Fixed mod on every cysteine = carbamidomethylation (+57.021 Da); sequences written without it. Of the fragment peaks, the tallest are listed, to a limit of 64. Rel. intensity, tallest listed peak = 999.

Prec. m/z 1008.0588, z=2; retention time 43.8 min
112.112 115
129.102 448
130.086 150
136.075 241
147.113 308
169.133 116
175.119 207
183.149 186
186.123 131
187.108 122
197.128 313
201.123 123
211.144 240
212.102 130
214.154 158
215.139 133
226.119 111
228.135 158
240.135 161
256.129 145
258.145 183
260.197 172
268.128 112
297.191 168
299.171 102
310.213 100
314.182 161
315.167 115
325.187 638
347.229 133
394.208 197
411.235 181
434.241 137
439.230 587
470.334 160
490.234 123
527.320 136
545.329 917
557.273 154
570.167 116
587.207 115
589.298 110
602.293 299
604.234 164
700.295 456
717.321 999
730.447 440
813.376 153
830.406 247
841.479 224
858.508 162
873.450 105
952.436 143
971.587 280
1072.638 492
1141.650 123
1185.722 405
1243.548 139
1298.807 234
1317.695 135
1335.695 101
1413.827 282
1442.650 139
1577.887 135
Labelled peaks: 147.11: y_1, 260.20: y_2, 347.23: y_3, 545.33: y_5, 730.45: y_7, 858.51: y_8, 971.59: y_9, 1072.64: y_10, 1185.72: y_11, 1298.81: y_12, 1413.83: y_13, 197.13: b_2, 325.19: b_3, 439.23: b_4, 602.29: b_5, 717.32: b_6, 830.41: b_7, 129.10: y_1-H2O, 130.09: y_1-NH3, 527.32: y_5-H2O, 841.48: y_8-NH3, 700.30: b_6-NH3, 813.38: b_7-NH3, 112.11: a_1, 169.13: a_2, 297.19: a_3, 411.24: a_4, 186.12: GK internal, 201.12: SI internal, 215.14: LT internal, 299.17: LQG internal, 314.18: QGK internal, 136.08: Y immonium
Proposed peptide: (+26.02)-IGQNYDLLTLQGKPTSIK - fairly high, 90%
Calculated mass: 2014.1099 Da
Matched intensity: 69%
Cleavages seen: 14 of 17
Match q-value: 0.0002
Precursor neutral mass: 2014.103 Da

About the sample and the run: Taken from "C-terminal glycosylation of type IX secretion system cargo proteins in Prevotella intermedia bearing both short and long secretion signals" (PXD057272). Taxon: Prevotella intermedia ATCC 25611 = DSM 20706. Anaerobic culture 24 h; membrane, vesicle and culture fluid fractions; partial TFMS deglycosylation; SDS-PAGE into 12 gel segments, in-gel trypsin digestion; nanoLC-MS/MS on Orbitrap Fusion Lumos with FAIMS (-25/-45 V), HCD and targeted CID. The sample: strain: ATCC 25611; medium: brain-heart infusion and tryptic soy broth with hemin, vitamin K and cysteine; time: 24 h growth. The protease used was trypsin. Spectra were acquired on Orbitrap Fusion Lumos.